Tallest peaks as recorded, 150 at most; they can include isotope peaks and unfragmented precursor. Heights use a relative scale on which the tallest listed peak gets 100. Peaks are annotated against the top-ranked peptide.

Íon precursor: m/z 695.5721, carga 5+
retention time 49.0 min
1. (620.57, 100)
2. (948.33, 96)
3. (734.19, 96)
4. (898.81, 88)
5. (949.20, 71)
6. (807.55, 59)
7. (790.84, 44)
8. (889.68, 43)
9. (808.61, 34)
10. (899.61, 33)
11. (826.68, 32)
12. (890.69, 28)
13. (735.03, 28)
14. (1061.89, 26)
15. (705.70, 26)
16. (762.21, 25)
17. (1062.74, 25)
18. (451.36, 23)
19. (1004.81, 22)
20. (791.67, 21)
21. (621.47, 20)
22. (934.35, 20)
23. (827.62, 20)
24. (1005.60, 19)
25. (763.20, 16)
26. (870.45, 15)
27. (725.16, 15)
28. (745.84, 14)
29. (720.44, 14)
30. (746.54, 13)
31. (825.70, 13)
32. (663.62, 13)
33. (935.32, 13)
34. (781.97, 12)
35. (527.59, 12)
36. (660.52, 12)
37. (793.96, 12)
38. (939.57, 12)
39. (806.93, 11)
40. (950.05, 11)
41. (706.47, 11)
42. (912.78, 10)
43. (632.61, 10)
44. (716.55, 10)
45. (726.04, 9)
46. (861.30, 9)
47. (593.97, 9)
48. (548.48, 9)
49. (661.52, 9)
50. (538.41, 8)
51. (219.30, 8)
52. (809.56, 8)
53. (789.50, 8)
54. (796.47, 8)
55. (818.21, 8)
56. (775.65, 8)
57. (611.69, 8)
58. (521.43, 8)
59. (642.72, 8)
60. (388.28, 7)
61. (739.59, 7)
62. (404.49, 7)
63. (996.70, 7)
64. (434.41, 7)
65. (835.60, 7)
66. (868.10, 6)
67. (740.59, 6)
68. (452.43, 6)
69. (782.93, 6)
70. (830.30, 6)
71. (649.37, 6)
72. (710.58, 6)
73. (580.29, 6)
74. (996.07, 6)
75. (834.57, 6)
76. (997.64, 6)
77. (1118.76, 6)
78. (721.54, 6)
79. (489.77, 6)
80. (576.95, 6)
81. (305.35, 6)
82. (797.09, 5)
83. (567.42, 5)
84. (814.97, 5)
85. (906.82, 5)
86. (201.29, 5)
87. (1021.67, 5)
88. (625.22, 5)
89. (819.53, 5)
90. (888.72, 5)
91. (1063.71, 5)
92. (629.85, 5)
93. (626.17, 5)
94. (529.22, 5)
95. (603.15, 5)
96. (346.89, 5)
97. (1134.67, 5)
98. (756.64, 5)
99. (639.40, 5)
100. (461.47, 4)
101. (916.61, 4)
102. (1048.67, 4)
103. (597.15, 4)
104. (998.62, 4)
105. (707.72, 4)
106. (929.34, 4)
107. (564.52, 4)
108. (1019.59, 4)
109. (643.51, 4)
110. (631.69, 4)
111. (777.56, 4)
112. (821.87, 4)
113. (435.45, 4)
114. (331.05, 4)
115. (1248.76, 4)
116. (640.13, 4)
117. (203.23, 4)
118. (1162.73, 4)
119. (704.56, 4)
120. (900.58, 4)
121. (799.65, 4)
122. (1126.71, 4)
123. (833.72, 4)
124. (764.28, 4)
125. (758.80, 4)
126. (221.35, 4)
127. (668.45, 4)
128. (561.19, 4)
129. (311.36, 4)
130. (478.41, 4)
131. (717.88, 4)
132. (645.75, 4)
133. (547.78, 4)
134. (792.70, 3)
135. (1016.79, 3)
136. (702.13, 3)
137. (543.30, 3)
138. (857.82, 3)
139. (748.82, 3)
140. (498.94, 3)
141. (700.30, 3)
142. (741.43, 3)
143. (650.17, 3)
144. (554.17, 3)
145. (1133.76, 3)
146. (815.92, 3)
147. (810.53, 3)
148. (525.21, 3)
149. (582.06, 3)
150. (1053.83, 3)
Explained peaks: none made
Matches: no reliable match

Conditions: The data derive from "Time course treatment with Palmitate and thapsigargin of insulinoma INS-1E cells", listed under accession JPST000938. The origin of the sample is Rattus rattus. Sample details: material: INS-1E insulinoma cells; strain: INS-1E. Cleaved with trypsin. Acquisition details: instrument LTQ Orbitrap Velos, fragmentation CID. Fragment masses are of low resolution, good to about 0.5 m/z.